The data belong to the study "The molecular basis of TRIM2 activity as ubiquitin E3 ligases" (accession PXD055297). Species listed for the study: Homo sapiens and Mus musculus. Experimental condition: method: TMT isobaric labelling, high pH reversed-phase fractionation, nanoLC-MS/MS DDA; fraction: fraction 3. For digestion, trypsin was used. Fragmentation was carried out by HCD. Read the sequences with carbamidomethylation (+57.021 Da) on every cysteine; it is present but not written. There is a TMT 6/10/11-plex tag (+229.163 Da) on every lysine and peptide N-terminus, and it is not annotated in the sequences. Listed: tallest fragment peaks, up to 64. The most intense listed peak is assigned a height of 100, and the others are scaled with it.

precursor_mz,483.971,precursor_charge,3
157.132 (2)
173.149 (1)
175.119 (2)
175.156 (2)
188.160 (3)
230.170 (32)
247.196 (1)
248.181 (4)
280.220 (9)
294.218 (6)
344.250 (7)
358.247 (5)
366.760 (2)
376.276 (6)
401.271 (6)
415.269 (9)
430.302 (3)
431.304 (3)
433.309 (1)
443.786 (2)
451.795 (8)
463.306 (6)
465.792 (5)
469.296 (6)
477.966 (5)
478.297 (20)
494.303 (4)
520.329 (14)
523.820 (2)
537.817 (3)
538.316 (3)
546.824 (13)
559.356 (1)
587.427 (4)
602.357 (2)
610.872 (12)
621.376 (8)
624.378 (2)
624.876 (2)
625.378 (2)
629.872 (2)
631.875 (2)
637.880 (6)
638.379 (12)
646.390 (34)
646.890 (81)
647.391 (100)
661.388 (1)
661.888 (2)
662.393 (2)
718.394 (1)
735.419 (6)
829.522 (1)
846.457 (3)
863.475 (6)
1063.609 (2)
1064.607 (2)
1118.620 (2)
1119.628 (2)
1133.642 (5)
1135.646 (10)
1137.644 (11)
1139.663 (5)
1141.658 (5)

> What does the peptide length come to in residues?
It contains 7 residues.

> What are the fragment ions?
230.170	whole tag
294.218	b1^2
358.247	b2^2
376.276	y1
415.269	b3^2
463.306	y2
465.792	b4^2
477.966	precursor-H2O^3
478.297	precursor-NH3^3
494.303	b5^2
520.329	y3
537.817	b6^2
538.316	b6^2 iso1
587.427	b1
621.376	y4
718.394	y5-NH3
735.419	y5
829.522	b3
846.457	y6-NH3
863.475	y6

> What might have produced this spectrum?
KQNTGSK (99%)

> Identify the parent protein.
Heterogeneous nuclear ribonucleoprotein U (HNRNPU, Q00839, Homo sapiens), residues 682 to 688; number of other genes with the same peptide: 1.

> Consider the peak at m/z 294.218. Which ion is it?
The annotation at m/z 294.218 is b1^2, which stands for the first residue (K), charge 2+.